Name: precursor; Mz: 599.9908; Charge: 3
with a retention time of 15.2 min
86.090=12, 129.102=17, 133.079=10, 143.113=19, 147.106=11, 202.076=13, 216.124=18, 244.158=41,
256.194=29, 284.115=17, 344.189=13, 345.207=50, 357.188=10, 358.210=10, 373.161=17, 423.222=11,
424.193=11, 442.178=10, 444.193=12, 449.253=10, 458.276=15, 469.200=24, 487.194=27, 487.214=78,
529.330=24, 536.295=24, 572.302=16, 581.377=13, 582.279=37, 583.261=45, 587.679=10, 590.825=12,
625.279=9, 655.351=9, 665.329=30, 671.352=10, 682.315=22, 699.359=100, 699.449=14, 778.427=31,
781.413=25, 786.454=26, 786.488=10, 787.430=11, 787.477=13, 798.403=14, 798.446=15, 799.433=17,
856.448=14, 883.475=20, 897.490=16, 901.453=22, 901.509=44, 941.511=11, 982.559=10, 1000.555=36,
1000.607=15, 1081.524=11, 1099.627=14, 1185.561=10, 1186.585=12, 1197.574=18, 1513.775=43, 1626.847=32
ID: SGGID[Carbamidomethyl]LVVVDSVAALTPK 20%; alternatively [Carbamidomethyl]-SGGIDLVVVDSVAALTPK 10%; alternatively another sequence or form 70%
Positional isomers that this scan does not fully resolve.
Precursor neutral mass: 1796.951 Da
Marked peaks (top candidate): 345.207 = y3, 529.330 = y5, 699.449 = y7, 786.454 = y8, 901.509 = y9, 1000.555 = y10, 1099.627 = y11, 487.214 = b5, 699.359 = b7, 798.446 = b8, 897.490 = b9, 129.102 = y1-H2O, 883.475 = y9-H2O, 982.559 = y10-H2O, 469.200 = b5-H2O, 582.279 = b6-H2O, 1081.524 = b11-H2O

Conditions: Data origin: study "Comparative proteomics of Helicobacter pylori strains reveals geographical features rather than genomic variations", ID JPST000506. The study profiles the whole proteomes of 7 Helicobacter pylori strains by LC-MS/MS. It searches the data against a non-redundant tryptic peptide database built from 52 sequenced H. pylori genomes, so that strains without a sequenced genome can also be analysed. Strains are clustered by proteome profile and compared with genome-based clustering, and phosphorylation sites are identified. Sample conditions: organism: Helicobacter pylori. Protease: trypsin.